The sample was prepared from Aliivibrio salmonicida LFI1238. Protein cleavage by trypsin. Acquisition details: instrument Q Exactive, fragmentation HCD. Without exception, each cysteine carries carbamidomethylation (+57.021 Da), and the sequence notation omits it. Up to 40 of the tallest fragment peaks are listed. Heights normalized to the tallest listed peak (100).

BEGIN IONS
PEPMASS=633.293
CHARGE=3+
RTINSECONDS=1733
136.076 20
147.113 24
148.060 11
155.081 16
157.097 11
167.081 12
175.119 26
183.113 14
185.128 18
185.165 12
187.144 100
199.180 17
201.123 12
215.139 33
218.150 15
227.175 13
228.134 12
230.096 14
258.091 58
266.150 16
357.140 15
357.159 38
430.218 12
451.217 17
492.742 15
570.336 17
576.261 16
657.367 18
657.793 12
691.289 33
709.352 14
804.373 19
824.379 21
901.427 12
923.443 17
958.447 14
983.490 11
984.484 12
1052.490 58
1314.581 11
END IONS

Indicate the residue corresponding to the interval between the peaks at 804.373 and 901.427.
The step is 97.054; proline (P) has residue mass 97.053 and matches it.

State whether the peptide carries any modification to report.
Modifications to report: none.

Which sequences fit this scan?
1. AGVPCVPGSDGPLDNDEAK - 99%

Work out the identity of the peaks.
| m/z | ion |
|---|---|
| 147.113 | y1 |
| 201.123 | y2-NH3 |
| 218.150 | y2 |
| 228.134 | b3 |
| 357.140 | internal-PGSD |
| 357.159 | internal-VPC |
| 451.217 | y8^2 |
| 576.261 | y5 |
| 657.793 | y13^2 |
| 691.289 | y6 |
| 804.373 | y7 |
| 901.427 | y8 |
| 958.447 | y9 |
| 1314.581 | y13 |

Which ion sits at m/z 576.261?
The annotation at m/z 576.261 is y5, which stands for the last 5 residues (NDEAK), charge 1+.

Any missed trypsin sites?
No missed sites.

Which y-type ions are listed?
y1, y2, y5, y6, y7, y8, y9 and y13.

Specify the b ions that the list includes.
b3.